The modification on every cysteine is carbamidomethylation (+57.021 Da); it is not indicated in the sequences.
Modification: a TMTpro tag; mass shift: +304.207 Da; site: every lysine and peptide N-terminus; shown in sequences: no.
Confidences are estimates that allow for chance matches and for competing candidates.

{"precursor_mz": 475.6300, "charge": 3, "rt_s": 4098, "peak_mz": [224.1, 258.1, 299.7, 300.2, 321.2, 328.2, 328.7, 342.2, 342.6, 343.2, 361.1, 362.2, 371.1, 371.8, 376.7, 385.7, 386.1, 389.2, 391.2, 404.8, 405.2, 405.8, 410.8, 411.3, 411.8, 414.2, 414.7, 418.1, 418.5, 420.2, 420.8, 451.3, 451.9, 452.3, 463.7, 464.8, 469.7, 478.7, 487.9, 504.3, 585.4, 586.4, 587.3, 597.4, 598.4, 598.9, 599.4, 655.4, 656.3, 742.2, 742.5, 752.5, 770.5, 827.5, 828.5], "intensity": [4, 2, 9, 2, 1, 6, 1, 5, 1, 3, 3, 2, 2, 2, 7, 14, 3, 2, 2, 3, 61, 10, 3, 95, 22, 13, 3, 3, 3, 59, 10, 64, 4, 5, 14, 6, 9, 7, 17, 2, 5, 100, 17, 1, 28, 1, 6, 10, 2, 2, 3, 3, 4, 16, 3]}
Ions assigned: 299.7 y2^2+, 328.2 y3^2+, 342.2 b4^2+, 376.7 b5-18^2+, 385.7 b5^2+, 405.2 b6-18^2+, 411.3 y5-18^2+, 414.2 b6^2+, 418.5 b1, 420.2 y5^2+, 451.3 y1, 469.7 precursor-18^3+, 487.9 b7^2+, 586.4 b3, 587.3 b3 iso1, 598.4 y2, 655.4 y3, 656.3 y3 iso1, 742.5 y4, 752.5 b5-18, 770.5 b5, 827.5 b6, 828.5 b6 iso1
Best hit: LPAPSGFK
Match confidence: 99%
Other possibilities: none
Modified residues: only the fixed ones | Calculated monoisotopic mass: 1423.8684 Da | Matched intensity: 80% | Cleavages seen: 6 of 7 | Protein: Probable cytosol aminopeptidase (pepA, A0A291Q6F0) | Organism: Streptomyces formicae | Measured neutral mass: 1423.868 Da

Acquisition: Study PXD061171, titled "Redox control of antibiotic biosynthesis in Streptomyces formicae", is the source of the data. Sample organism: Streptomyces formicae. Experimental condition: material: whole-cell biomass; medium: SFM agar; time: 5 days growth. Proteolysis was carried out with trypsin. Instrument = Orbitrap Eclipse; fragmentation = CID. Expect fragment mass errors of up to 0.5 m/z.